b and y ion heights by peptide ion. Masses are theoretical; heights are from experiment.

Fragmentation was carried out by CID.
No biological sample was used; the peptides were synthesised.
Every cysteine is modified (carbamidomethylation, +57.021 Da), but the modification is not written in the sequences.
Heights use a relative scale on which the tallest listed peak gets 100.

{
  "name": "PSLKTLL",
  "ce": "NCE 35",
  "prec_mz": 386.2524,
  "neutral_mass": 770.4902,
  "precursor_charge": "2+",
  "peaks": [[132.102, 29, "y1+"], [185.092, 38, "b2+"], [245.186, 12, "y2+"], [298.176, 27, "b3+"], [320.705, 65, "b6++"], [346.234, 6, "y3+"], [426.271, 26, "b4+"], [474.329, 23, "y4+"], [527.319, 10, "b5+"], [587.413, 98, "y5+"], [640.403, 53, "b6+"], [674.445, 100, "y6+"]]
}

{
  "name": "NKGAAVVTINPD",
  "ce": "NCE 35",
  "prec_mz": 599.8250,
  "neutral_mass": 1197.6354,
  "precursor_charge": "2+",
  "peaks": [[231.098, 55, "y2+"], [243.145, 2, "b2+"], [271.158, 2, "b6++"], [300.167, 2, "b3+"], [320.692, 1, "b7++"], [345.140, 28, "y3+"], [371.204, 9, "b4+"], [427.758, 6, "b9++"], [442.241, 9, "b5+"], [458.225, 40, "y4+"], [484.780, 15, "b10++"], [533.306, 42, "b11++"], [541.309, 61, "b6+"], [542.803, 30, "y11++"], [559.272, 56, "y5+"], [640.378, 65, "b7+"], [658.341, 40, "y6+"], [741.425, 10, "b8+"], [757.409, 7, "y7+"], [828.446, 6, "y8+"], [854.509, 46, "b9+"], [899.483, 2, "y9+"], [956.505, 5, "y10+"], [968.552, 100, "b10+"]]
}

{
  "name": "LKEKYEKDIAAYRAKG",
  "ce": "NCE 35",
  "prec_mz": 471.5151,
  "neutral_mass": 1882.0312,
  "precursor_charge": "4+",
  "peaks": [[222.462, 3, "y6+++"], [242.186, 8, "b2+"], [275.171, 1, "y3+"], [297.672, 3, "y5++"], [322.179, 1, "y9+++"], [331.697, 1, "b5++"], [333.190, 7, "y6++"], [364.877, 8, "y10+++"], [368.709, 14, "y7++"], [371.229, 7, "b3+"], [383.217, 3, "b9+++"], [396.219, 4, "b6++"], [406.896, 6, "b10+++"], [407.891, 4, "y11+++"], [425.251, 21, "y8++"], [431.272, 12, "y4+"], [460.266, 15, "b7++"], [462.245, 8, "y12+++"], [482.764, 10, "y9++"], [484.929, 1, "b12+++"], [499.324, 12, "b4+"], [504.944, 32, "y13+++"], [517.779, 14, "b8++"], [536.963, 14, "b13+++"], [546.812, 19, "y10++"], [547.958, 100, "y14+++"], [560.642, 10, "b14+++"], [574.322, 10, "b9++"], [590.656, 97, "y15+++"], [594.336, 22, "y5+"], [603.340, 14, "b15+++"], [609.840, 6, "b10++"], [611.333, 10, "y11++"], [645.359, 6, "b11++"], [662.387, 4, "b5+"], [665.373, 25, "y6+"], [692.865, 31, "y12++"], [736.410, 19, "y7+"], [756.912, 6, "y13++"], [791.430, 4, "b6+"], [821.433, 7, "y14++"], [849.494, 4, "y8+"], [964.521, 3, "y9+"]]
}

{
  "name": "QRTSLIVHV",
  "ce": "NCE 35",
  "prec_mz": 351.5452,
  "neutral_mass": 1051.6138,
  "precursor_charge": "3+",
  "peaks": [[118.086, 3, "y1+"], [234.152, 39, "y4++"], [237.127, 45, "b4++"], [255.145, 18, "y2+"], [285.167, 24, "b2+"], [290.694, 14, "y5++"], [293.669, 32, "b5++"], [334.211, 5, "y6++"], [354.214, 4, "y3+"], [384.734, 2, "y7++"], [386.215, 2, "b3+"], [462.785, 5, "y8++"], [467.298, 100, "y4+"], [468.275, 44, "b8++"], [473.247, 23, "b4+"], [580.382, 7, "y5+"], [586.331, 32, "b5+"]]
}

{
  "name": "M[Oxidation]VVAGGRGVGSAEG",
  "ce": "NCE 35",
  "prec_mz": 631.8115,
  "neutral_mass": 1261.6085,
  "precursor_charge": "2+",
  "peaks": [[205.082, 2, "y2+"], [247.111, 11, "b2+"], [276.119, 4, "y3+"], [344.184, 2, "b7++"], [346.180, 41, "b3+"], [363.151, 2, "y4+"], [417.217, 15, "b4+"], [420.173, 13, "y5+"], [422.229, 1, "b9++"], [450.740, 2, "b10++"], [459.225, 2, "y11++"], [474.238, 5, "b5+"], [494.256, 5, "b11++"], [508.760, 6, "y12++"], [519.241, 3, "y6+"], [529.774, 11, "b12++"], [531.260, 6, "b6+"], [558.294, 6, "y13++"], [576.262, 9, "y7+"], [594.296, 100, "b13++"], [687.361, 9, "b7+"], [732.363, 3, "y8+"], [744.382, 3, "b8+"], [789.385, 12, "y9+"], [843.451, 45, "b9+"], [846.406, 51, "y10+"], [900.472, 9, "b10+"], [917.444, 59, "y11+"], [987.504, 11, "b11+"], [1016.512, 36, "y12+"], [1058.541, 16, "b12+"], [1115.580, 1, "y13+"]]
}

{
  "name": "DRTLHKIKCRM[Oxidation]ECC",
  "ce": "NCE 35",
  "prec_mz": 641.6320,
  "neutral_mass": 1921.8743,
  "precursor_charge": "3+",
  "peaks": [[339.079, 25, "y2+"], [376.214, 88, "b6++"], [432.756, 75, "b7++"], [496.804, 38, "b8++"], [530.196, 50, "y7++"], [576.819, 50, "b9++"], [586.738, 50, "y8++"], [615.157, 100, "y4+"], [623.326, 100, "b5+"], [751.421, 50, "b6+"], [771.258, 12, "y5+"], [775.857, 12, "y11++"], [792.909, 50, "b12++"], [826.380, 25, "y12++"], [864.505, 38, "b7+"], [872.924, 12, "b13++"], [931.289, 50, "y6+"], [1059.384, 38, "y7+"], [1172.468, 12, "y8+"]]
}

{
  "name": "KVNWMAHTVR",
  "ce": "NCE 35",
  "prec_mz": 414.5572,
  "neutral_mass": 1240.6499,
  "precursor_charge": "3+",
  "peaks": [[171.610, 7, "b3++"], [175.119, 12, "y1+"], [256.651, 33, "y4++"], [274.187, 12, "y2+"], [292.169, 33, "y5++"], [342.214, 7, "b3+"], [357.689, 10, "y6++"], [375.235, 55, "y3+"], [434.218, 12, "b7++"], [450.729, 24, "y7++"], [484.742, 5, "b8++"], [507.751, 100, "y8++"], [512.294, 38, "y4+"], [528.293, 5, "b4+"], [557.285, 81, "y9++"], [583.331, 29, "y5+"], [659.333, 7, "b5+"], [714.372, 19, "y6+"], [730.370, 12, "b6+"], [900.451, 5, "y7+"]]
}

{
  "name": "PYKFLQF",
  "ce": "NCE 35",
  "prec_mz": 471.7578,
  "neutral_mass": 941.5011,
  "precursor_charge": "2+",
  "peaks": [[166.086, 30, "y1+"], [261.123, 34, "b2+"], [294.145, 16, "y2+"], [325.189, 5, "b5++"], [389.218, 77, "b3+"], [407.229, 11, "y3+"], [536.287, 15, "b4+"], [554.297, 10, "y4+"], [649.371, 33, "b5+"], [682.392, 100, "y5+"], [777.429, 46, "b6+"], [845.456, 51, "y6+"]]
}

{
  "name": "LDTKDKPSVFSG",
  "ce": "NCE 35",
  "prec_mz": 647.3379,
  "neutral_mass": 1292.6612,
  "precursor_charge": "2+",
  "peaks": [[229.118, 6, "b2+"], [310.140, 10, "y3+"], [330.166, 3, "b3+"], [361.198, 2, "y7++"], [399.721, 1, "b7++"], [409.208, 1, "y4+"], [418.711, 1, "y8++"], [443.237, 5, "b8++"], [458.261, 3, "b4+"], [482.759, 4, "y9++"], [492.772, 2, "b9++"], [496.240, 9, "y5+"], [533.282, 100, "y10++"], [566.306, 36, "b10++"], [573.288, 26, "b5+"], [590.796, 18, "y11++"], [593.293, 22, "y6+"], [609.822, 37, "b11++"], [701.383, 13, "b6+"], [721.388, 22, "y7+"], [798.436, 2, "b7+"], [836.415, 31, "y8+"], [885.468, 6, "b8+"], [964.510, 8, "y9+"], [984.536, 33, "b9+"], [1065.557, 6, "y10+"], [1131.604, 5, "b10+"]]
}

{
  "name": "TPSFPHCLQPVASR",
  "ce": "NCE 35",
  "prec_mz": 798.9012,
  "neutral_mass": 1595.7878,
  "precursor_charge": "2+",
  "peaks": [[262.151, 2, "y2+"], [286.140, 2, "b3+"], [333.188, 4, "y3+"], [385.730, 2, "y7++"], [432.257, 9, "y4+"], [433.208, 10, "b4+"], [465.745, 2, "y8++"], [470.721, 4, "b8++"], [529.309, 42, "y5+"], [530.261, 7, "b5+"], [534.274, 39, "y9++"], [534.750, 11, "b9++"], [583.277, 76, "b10++"], [632.811, 5, "b11++"], [656.335, 30, "y11++"], [657.368, 23, "y6+"], [667.320, 6, "b6+"], [668.329, 4, "b12++"], [699.851, 64, "y12++"], [711.845, 5, "b13++"], [748.377, 13, "y13++"], [770.452, 41, "y7+"], [827.350, 4, "b7+"], [930.483, 31, "y8+"], [940.435, 8, "b8+"], [1067.542, 14, "y9+"], [1068.493, 30, "b9+"], [1164.594, 100, "y10+"], [1165.546, 32, "b10+"], [1264.614, 7, "b11+"], [1311.663, 6, "y11+"], [1335.651, 5, "b12+"], [1398.695, 6, "y12+"], [1422.683, 3, "b13+"]]
}